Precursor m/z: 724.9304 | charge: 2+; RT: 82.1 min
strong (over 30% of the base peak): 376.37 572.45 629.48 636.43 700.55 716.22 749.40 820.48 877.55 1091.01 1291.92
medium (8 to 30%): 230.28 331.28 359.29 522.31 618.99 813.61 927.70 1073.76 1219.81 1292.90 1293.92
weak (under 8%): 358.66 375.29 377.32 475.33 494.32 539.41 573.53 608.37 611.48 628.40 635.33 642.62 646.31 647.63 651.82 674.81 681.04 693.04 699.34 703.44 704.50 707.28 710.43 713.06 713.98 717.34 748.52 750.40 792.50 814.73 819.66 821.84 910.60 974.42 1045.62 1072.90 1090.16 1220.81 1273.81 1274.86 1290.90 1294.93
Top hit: [TMT6plex]-ENVGALLM[Oxidation]K[TMT6plex]
Probability correct: 0.98
Other contenders: none found
Bond coverage: 6 of 8
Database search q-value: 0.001
Protein match: Lysophosphatidylcholine acyltransferase 2 (PAPYR_711, A0ABQ8UU98)
Location: 187-195
Precursor neutral mass: 1447.846 Da
Residues the ladder does not order: N2-V3, L7-M8
Identified fragments: 331.28 (a1); 359.29 (b1); 376.37 (y1); 377.32 (y1 13C); 572.45 (b3); 573.53 (b3 13C); 611.48 (b4-H2O); 629.48 (b4); 636.43 (y3); 700.55 (b5); 716.22 (p-H2O++); 749.40 (y4); 750.40 (y4 13C); 813.61 (b6); 814.73 (b6 13C); 820.48 (y5); 877.55 (y6); 1045.62 (a8); 1073.76 (b8); 1091.01 (y8)

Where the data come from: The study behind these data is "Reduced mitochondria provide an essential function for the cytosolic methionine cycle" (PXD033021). The sample comes from Paratrimastix pyriformis. Sample conditions: material: cells; tmt channels: differential centrifugation subcellular fractions (LOPIT). Proteins were proteolysed with trypsin. Spectra from Orbitrap Fusion, fragmentation method CID. Fragments were measured at unit resolution, so match them within 0.5 m/z.